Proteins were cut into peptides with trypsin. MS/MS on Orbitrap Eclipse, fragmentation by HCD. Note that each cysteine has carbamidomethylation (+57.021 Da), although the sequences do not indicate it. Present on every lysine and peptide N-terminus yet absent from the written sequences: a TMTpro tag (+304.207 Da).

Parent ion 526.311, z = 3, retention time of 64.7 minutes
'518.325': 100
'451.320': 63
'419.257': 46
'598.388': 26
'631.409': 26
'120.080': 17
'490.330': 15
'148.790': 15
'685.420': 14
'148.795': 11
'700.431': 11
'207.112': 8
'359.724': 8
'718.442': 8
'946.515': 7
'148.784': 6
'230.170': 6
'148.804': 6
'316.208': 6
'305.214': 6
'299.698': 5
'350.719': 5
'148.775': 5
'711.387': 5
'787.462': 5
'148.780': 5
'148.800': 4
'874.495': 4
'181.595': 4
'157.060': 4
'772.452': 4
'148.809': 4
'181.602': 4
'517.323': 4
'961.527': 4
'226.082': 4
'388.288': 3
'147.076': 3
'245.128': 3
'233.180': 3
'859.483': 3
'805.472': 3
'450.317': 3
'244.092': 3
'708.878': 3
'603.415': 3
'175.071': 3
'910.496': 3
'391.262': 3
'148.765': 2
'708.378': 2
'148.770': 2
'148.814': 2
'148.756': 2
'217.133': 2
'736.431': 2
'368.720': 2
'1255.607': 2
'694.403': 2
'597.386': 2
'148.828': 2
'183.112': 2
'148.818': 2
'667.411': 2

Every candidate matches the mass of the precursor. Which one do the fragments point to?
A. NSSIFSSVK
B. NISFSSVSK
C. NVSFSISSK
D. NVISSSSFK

D
The matched b and y ions number 2 for A, 2 for B, 3 for C and 12 for D.

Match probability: 0.99
Explained peaks: imm(F) (120.080), int. SS-CO (147.076), int. SS-H2O (157.060), int. SS (175.071), y2 2+ (299.698), intact tag (305.214), a1 (391.262), b1 (419.257), y1 (451.320), a2 (490.330), b2 (518.325), y2 (598.388), a3 (603.415), b3 (631.409), y3-H2O (667.411), y3 (685.420), b4-H2O (700.431), b4 (718.442), y4 (772.452), b5-H2O (787.462), b5 (805.472), y5 (859.483), b6-H2O (874.495), y6 (946.515), b7-H2O (961.527)